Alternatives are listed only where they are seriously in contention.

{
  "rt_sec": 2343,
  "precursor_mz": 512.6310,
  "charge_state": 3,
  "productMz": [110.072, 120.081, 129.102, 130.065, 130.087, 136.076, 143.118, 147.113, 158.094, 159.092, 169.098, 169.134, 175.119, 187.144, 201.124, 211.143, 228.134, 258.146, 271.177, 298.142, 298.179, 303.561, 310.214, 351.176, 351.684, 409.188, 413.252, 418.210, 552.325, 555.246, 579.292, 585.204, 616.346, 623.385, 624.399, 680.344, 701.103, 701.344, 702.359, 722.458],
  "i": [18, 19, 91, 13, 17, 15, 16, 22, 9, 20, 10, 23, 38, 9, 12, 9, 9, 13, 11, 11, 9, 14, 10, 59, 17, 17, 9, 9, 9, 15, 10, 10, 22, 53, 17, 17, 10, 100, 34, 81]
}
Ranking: {"KANVPLVIPAEEQK": 0.90}
Chemical formula: C69H118N18O21 | Calculated mass: 1534.8719 Da | Error: -0.5 ppm | Backbone bonds with an ion: 5 of 13 | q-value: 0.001 | Protein: Unconventional myosin-VIIb (MYO7B, A0AAA9T0J5) | Location: 879-892
Annotated peaks: 701.344 y6; 129.102 y1-H2O; 722.458 b7; 351.176 y6++; 623.385 b6; 147.113 y1; 130.087 y1-NH3; 258.146 y2-NH3; 298.142 internal PAE; 310.214 internal VPL; 413.252 b4

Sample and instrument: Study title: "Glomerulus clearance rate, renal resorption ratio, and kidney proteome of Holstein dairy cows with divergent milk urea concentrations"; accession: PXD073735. Species: Bos taurus. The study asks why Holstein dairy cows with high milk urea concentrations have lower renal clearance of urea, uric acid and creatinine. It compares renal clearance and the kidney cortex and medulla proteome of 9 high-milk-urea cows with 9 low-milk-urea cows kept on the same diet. Sample conditions: strain: German Holstein; material: kidney cortex and medulla; medium: total mixed ration, 15% crude protein. The proteins had been digested by trypsin. The mass spectrometer used for acquisition was Q Exactive HF.